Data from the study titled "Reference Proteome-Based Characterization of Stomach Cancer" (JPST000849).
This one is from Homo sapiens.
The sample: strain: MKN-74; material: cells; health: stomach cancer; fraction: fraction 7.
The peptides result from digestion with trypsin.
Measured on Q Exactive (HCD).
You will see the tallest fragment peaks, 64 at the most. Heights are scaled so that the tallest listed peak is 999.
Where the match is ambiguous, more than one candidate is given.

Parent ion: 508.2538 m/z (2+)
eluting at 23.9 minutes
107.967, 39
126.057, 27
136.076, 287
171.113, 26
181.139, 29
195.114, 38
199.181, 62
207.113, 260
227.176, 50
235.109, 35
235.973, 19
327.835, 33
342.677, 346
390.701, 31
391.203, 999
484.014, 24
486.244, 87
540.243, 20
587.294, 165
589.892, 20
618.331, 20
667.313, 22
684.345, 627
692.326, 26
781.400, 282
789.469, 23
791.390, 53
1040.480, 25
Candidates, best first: {"AYPPTSMSR[+6.0201]": "99%"}
Elemental formula: C37[13C]6H68N12O14S
Monoisotopic mass: 1014.4900 Da
Intensity explained: 86%
Bonds covered: 5 of 8
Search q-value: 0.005
Protein: NAD(P)H-hydrate epimerase (NAXE, Q8NCW5)
Position in protein: 98-106
Protein's organism: Homo sapiens
Annotated peaks: y7++ at 391.203, y6 at 684.345, y6++ at 342.677, imm. Y at 136.076, y7 at 781.400, a2 at 207.113, y5 at 587.294, y4 at 486.244, int(PP) at 195.114, b2 at 235.109, y1 at 181.139, y6-NH3 at 667.313